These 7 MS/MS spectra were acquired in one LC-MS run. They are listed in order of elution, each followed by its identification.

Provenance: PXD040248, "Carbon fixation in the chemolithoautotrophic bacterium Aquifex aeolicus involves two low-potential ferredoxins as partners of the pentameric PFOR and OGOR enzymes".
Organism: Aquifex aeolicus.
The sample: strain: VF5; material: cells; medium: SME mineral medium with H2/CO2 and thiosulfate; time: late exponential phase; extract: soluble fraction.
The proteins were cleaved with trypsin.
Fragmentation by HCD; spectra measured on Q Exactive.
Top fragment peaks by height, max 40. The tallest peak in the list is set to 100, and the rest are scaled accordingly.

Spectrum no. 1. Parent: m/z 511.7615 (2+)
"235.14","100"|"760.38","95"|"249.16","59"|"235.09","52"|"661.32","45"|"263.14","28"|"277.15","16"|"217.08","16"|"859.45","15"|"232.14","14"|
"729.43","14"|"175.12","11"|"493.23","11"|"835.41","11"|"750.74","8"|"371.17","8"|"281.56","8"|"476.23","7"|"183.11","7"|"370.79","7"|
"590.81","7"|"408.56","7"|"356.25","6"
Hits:
1. YVVGQEEAK 99%
Marked peaks: 476.23 (y4) | 661.32 (y6 +GQ) | 760.38 (y7 +V) | 859.45 (y8 +V) | 263.14 (b2 +YV) | 235.14 (a2)

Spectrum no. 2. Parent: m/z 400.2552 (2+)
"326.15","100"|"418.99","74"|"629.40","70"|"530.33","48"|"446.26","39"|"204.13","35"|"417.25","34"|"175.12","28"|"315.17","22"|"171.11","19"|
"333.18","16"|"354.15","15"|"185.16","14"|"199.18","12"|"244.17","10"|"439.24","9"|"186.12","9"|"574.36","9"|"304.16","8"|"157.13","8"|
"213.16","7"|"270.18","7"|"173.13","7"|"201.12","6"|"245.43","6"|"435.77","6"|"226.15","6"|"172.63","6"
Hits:
1. GIVLIER 99%
Marked peaks: 175.12 (y1 +R) | 304.16 (y2 +E) | 417.25 (y3 +I) | 530.33 (y4 +L) | 629.40 (y5 +V) | 171.11 (b2 +GI) | 270.18 (b3 +V)

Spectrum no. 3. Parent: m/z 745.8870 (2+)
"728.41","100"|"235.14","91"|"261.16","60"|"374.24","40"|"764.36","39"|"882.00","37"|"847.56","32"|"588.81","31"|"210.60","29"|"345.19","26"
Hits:
1. YVDEKQPWALNK 90%
Marked peaks: 261.16 (y2 +NK) | 374.24 (y3 +L) | 728.41 (y6 +PWA) | 235.14 (a2)

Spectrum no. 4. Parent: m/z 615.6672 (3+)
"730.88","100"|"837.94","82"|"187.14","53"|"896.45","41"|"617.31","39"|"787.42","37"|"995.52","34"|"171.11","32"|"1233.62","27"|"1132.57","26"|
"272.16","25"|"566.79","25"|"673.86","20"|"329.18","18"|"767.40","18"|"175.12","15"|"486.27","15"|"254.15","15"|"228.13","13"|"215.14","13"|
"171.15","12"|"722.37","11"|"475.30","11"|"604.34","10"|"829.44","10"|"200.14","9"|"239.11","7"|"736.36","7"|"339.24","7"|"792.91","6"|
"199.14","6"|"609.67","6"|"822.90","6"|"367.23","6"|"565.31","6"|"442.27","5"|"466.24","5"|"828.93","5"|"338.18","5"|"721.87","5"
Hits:
1. GITINITHVEYETAKR 99%
Marked peaks: 175.12 (y1 +R) | 475.30 (y4 +TAK) | 604.34 (y5 +E) | 767.40 (y6 +Y) | 896.45 (y7 +E) | 995.52 (y8 +V) | 1132.57 (y9 +H) | 566.79 (y9^2) | 1233.62 (y10 +T) | 617.31 (y10^2) | 673.86 (y11^2 +I) | 730.88 (y12^2 +N) | 787.42 (y13^2 +I) | 837.94 (y14^2 +T) | 171.11 (b2 +GI) | 272.16 (b3 +T) | 721.87 (y12-H2O^2) | 722.37 (y12-NH3^2) | 828.93 (y14-H2O^2) | 829.44 (y14-NH3^2) | 254.15 (b3-H2O) | 367.23 (b4-H2O) | 609.67 (precursor-H2O^3) | 187.14 (int. IT-CO) | 200.14 (int. AK) | 215.14 (int. IT) | 228.13 (int. IN) | 239.11 (int. TH) | 329.18 (int. TIN) | 338.18 (int. THV) | 442.27 (int. ITIN) | 466.24 (int. NITH)

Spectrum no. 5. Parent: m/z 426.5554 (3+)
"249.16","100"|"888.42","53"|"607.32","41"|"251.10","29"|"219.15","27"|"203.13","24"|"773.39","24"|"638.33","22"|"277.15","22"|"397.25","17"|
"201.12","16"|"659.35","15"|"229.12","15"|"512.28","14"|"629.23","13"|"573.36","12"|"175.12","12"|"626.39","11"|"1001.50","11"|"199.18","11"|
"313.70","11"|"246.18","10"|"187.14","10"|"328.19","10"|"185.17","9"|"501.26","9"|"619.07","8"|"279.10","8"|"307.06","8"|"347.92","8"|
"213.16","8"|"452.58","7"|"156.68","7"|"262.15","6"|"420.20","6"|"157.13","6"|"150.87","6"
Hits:
1. IYLDNFDHIK 99%
Marked peaks: 397.25 (y3 +HIK) | 512.28 (y4 +D) | 659.35 (y5 +F) | 773.39 (y6 +N) | 888.42 (y7 +D) | 1001.50 (y8 +L) | 501.26 (y8^2) | 277.15 (b2 +IY) | 249.16 (a2) | 201.12 (int. LD-CO) | 229.12 (int. LD)

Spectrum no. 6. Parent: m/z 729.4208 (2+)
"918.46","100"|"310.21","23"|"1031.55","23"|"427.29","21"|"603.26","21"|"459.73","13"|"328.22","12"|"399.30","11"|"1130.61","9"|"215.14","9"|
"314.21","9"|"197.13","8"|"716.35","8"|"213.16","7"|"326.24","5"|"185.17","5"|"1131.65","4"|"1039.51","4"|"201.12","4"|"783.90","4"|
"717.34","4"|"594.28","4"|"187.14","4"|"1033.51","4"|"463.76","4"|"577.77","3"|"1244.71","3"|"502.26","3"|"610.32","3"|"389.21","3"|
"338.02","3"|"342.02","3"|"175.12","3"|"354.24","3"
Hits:
1. ITLVIPQVSSSTGR 90%
Marked peaks: 175.12 (y1 +R) | 918.46 (y9) | 459.73 (y9^2) | 1031.55 (y10 +I) | 1130.61 (y11 +V) | 215.14 (b2 +IT) | 328.22 (b3 +L) | 427.29 (b4 +V) | 197.13 (b2-H2O) | 310.21 (b3-H2O) | 187.14 (a2) | 399.30 (a4) | 185.17 (int. LV-CO) | 213.16 (int. LV) | 314.21 (int. TLV) | 326.24 (int. LVI)

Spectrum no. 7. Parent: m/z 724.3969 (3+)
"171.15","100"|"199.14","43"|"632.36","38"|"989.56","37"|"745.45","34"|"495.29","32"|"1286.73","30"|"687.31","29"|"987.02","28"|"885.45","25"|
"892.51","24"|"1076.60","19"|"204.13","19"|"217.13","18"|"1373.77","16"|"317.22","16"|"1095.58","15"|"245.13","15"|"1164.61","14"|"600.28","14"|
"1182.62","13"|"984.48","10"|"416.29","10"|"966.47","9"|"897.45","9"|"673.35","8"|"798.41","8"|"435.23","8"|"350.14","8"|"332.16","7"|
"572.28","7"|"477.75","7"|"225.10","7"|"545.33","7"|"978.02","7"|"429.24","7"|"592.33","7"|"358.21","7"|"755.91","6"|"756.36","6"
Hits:
1. VVYDALHSPISPFISEVLGK 99%
Marked peaks: 204.13 (y2 +GK) | 317.22 (y3 +L) | 416.29 (y4 +V) | 545.33 (y5 +E) | 632.36 (y6 +S) | 745.45 (y7 +I) | 892.51 (y8 +F) | 989.56 (y9 +P) | 495.29 (y9^2) | 1076.60 (y10 +S) | 1286.73 (y12 +PI) | 1373.77 (y13 +S) | 755.91 (y14^2 +H) | 987.02 (y18^2) | 199.14 (b2 +VV) | 798.41 (b7) | 885.45 (b8 +S) | 1095.58 (b10 +PI) | 1182.62 (b11 +S) | 978.02 (y18-H2O^2) | 1164.61 (b11-H2O) | 171.15 (a2) | 217.13 (int. PF-CO) | 225.10 (int. HS) | 245.13 (int. PF) | 332.16 (int. SPF) | 350.14 (int. YDA) | 358.21 (int. PFI) | 429.24 (int. ISEV) | 435.23 (int. LHSP) | 673.35 (int. PFISEV)